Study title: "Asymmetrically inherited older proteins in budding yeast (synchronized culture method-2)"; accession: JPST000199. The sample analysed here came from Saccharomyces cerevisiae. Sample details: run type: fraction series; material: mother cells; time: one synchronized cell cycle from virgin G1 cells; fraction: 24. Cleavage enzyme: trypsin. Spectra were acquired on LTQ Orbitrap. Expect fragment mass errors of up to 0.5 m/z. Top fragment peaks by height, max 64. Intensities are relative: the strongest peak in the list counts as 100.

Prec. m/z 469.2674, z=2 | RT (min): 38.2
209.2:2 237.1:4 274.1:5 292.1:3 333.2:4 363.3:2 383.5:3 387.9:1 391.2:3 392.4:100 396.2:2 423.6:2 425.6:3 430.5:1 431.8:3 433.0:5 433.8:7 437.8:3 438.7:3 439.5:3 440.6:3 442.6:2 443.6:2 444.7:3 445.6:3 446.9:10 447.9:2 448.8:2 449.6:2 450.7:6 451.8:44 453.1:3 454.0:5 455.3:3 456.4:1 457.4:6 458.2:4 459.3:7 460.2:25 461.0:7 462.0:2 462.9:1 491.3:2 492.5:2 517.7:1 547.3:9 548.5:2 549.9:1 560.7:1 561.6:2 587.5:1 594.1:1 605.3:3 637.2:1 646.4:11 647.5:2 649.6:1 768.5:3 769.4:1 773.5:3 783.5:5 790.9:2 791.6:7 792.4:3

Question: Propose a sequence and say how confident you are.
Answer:
- GPHVTLWK (confidence 0.99)

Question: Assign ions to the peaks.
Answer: 333.2 y2+, 547.3 y4+, 646.4 y5+, 783.5 y6+, 392.4 y6++, 292.1 b3+, 391.2 b4+, 605.3 b6+, 791.6 b7+, 773.5 b7-H2O+, 460.2 p-H2O++, 548.5 y4+ isotope, 647.5 y5+ isotope, 792.4 b7+ isotope